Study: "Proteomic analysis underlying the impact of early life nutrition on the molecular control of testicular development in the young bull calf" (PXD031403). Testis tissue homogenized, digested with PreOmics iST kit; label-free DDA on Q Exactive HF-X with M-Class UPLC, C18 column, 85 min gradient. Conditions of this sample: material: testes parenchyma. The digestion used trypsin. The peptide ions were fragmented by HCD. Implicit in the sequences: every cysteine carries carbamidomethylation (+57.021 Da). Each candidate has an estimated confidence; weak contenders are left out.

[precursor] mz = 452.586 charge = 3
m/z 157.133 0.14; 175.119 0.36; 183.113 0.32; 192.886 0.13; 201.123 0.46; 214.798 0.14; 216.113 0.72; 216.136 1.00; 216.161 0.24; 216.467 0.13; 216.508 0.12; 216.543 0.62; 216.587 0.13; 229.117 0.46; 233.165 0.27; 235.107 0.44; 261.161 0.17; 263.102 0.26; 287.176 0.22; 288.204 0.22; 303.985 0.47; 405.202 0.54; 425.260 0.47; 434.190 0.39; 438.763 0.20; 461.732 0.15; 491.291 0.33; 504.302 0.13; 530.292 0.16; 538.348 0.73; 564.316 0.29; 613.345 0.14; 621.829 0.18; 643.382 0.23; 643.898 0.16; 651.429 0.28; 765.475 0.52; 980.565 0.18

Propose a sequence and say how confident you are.
LDFSQNLLHIR
Posterior probability: 99%

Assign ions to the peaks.
538.348 y4, 765.475 y6, 425.260 y3, 201.123 a2, 229.117 b2, 175.119 y1, 564.316 y9++, 651.429 y5, 288.204 y2, 438.763 y7-NH3++, 621.829 y10++, 980.565 y8, 261.161 y4-NH3++

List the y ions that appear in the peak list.
y1, y2, y3, y4, y5, y6, y8, y9 and y10.

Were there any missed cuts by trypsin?
No site was missed.